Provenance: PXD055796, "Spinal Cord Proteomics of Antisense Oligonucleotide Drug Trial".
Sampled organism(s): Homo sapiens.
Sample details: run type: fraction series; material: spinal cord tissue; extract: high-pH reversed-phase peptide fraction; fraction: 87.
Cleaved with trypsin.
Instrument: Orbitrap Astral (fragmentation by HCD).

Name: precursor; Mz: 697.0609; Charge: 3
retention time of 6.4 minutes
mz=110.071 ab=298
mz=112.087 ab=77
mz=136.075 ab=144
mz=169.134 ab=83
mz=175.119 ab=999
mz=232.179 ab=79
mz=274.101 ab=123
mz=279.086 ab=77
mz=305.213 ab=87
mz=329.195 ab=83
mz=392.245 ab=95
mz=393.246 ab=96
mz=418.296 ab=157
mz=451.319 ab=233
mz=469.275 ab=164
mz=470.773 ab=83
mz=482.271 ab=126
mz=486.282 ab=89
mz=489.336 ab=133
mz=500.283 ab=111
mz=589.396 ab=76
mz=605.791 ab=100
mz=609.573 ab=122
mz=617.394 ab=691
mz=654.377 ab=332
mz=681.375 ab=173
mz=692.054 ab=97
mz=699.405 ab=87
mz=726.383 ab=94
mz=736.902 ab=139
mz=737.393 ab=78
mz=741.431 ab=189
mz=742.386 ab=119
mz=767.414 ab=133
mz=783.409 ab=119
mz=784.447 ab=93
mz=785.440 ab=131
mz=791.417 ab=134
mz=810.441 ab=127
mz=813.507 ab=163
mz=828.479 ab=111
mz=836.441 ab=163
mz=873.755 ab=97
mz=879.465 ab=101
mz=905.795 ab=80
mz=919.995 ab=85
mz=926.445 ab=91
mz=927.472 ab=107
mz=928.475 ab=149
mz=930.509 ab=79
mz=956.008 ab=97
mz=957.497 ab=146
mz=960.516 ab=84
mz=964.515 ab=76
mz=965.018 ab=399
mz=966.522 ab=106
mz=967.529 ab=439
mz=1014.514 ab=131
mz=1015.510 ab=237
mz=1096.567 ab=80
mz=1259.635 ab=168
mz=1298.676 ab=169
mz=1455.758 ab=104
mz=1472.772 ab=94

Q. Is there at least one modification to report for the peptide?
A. Yes, it has a TMTpro tag on the N-terminus.

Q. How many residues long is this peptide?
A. Length: 15 residues.

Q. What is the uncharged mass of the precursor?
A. 2088.161 Da, calculated as (m/z − 1.00728) × 3.

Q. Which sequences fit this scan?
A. (tmtpro)-LAQPVYETVQRPLDR
Probability: 99%
Not ruled out: n/a

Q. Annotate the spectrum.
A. 112.087 is Imm-R-NH3 | 136.075 is Imm-Y | 175.119 is y1 | 305.213 is cleaved tag | 418.296 is b1 | 482.271 is y4-H2O | 489.336 is b2 | 500.283 is y4 | 589.396 is a3 | 617.394 is b3 | 736.902 is y12^2 | 767.414 is y6-NH3 | 784.447 is y6 | 813.507 is b5 | 836.441 is y14^2 | 967.529 is y8-NH3 | 1096.567 is y9-NH3 | 1259.635 is y10-NH3 | 1455.758 is y12-NH3 | 1472.772 is y12

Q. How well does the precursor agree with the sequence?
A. The calculated value is m/z 697.0624, and the resulting error is -2.1 ppm.

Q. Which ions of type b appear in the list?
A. b1, b2, b3 and b5.

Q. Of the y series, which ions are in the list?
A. y1, y4, y6, y12 and y14.